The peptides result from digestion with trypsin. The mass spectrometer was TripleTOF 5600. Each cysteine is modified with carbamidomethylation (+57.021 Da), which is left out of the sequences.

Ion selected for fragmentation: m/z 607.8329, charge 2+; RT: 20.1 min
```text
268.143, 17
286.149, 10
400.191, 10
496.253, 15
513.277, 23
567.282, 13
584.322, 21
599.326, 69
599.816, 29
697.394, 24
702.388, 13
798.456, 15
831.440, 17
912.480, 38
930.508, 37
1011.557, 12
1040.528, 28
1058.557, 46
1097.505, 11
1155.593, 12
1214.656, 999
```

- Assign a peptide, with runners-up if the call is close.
  RQVEALTNQR
ID confidence: firm, 99%

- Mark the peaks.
  y(6) (702.388), y(7) (831.440), y(8) (930.508), y(9) (1058.557), b(4) (513.277), b(5) (584.322), b(6) (697.394), b(7) (798.456), b(8) (912.480), b(9) (1040.528), y(2)-NH3 (286.149), y(3)-NH3 (400.191), b(2)-NH3 (268.143), b(4)-NH3 (496.253), b(5)-NH3 (567.282), prec-NH3^2+ (599.326), prec (1214.656)